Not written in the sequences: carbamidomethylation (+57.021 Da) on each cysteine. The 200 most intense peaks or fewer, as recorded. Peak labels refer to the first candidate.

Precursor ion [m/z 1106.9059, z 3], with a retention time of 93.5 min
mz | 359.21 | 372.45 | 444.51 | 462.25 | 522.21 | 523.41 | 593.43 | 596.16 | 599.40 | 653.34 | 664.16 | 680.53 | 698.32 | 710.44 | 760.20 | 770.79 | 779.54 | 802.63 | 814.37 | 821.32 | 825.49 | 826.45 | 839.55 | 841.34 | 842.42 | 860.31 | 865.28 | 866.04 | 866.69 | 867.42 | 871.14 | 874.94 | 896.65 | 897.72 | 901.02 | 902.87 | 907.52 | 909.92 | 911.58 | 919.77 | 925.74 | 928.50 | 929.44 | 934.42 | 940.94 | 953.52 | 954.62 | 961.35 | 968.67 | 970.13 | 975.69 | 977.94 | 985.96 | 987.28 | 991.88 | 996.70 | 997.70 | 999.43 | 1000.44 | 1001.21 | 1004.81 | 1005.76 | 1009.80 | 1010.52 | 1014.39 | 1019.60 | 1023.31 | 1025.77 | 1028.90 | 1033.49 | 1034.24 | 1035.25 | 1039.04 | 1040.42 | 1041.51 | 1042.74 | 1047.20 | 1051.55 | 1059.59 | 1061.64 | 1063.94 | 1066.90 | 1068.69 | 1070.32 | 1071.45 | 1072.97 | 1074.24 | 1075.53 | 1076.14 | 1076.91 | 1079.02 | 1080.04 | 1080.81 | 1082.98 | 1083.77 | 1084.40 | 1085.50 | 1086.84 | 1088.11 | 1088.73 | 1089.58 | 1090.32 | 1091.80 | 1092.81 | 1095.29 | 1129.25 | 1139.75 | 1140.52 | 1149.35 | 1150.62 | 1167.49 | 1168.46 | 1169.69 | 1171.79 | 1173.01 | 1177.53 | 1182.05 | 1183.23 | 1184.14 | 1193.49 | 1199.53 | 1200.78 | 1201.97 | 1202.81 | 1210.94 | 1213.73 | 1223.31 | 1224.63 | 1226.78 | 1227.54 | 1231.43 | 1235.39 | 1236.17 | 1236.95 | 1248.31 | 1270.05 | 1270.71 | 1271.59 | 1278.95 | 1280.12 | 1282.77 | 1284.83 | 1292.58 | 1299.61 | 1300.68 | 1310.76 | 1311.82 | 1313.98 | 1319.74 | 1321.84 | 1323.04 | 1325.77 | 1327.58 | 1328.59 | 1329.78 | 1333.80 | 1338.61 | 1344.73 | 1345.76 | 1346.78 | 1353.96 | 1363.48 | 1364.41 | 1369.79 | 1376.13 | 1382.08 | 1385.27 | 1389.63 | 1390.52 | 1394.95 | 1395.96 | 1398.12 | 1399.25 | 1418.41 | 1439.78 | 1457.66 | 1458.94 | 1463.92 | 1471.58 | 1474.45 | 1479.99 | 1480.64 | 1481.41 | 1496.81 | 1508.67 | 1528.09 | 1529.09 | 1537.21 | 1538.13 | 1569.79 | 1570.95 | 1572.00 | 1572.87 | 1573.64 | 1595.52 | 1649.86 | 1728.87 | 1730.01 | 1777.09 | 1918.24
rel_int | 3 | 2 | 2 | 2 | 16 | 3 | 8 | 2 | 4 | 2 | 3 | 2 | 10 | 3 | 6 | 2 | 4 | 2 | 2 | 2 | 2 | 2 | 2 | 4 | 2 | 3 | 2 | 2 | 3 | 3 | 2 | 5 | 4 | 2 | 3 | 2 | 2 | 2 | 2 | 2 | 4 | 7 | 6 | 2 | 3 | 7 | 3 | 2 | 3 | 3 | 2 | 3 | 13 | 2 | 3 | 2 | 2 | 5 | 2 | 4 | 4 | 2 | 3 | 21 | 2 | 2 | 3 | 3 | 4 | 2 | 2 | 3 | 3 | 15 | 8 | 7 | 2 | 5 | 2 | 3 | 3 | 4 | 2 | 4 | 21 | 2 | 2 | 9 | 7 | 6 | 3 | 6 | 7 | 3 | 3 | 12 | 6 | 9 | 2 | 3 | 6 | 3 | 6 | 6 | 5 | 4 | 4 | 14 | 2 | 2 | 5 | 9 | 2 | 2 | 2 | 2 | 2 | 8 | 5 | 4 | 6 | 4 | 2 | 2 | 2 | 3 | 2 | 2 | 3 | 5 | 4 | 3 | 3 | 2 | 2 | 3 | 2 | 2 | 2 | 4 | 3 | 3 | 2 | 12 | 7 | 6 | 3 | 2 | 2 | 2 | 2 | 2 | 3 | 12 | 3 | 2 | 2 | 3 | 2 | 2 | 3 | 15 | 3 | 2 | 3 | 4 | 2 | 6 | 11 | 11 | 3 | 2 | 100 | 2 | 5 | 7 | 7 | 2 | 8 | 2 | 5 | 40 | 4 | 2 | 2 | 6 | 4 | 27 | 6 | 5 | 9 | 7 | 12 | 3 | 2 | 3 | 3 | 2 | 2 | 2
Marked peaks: 1480.64 b30++, 1537.21 b31++, 1010.52 b21++, 522.21 y4+, 1363.48 b28++, 1040.42 y10+, 1140.52 y22-NH3++ or y22-H2O++, 1299.61 y12+, 698.32 b8+, 1168.46 y11+, 1075.53 b22++, 1471.58 b30-H2O++ or b30-NH3++, 1183.23 b24++, 1041.51 y10+ iso1, 1300.68 y12+ iso1, 874.94 b18++, 523.41 y4+ iso1, 359.21 y3+, 1649.86 b17+, 940.94 y18++
Peptide matches:
  AALSAGKVPPETIDSVIVGNVMQSSSDAAYLAR picked at isotope +1 (75%)
  AALSAGKVPPETIDSVIVGN(+0.98)VMQSSSDAAYLAR (15%)
Source protein: 3-ketoacyl-CoA thiolase, mitochondrial (Acaa2, Q8BWT1); Protein's organism: Mus musculus; Neutral mass: 3317.696 Da (M+1 peak)

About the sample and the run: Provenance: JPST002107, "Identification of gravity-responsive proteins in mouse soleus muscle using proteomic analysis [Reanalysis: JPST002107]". The sample analysed here came from Mus musculus. Digestion: trypsin. The instrument was LTQ Orbitrap Elite, and the fragmentation method was CID. Fragments were measured at unit resolution, so match them within 0.5 m/z.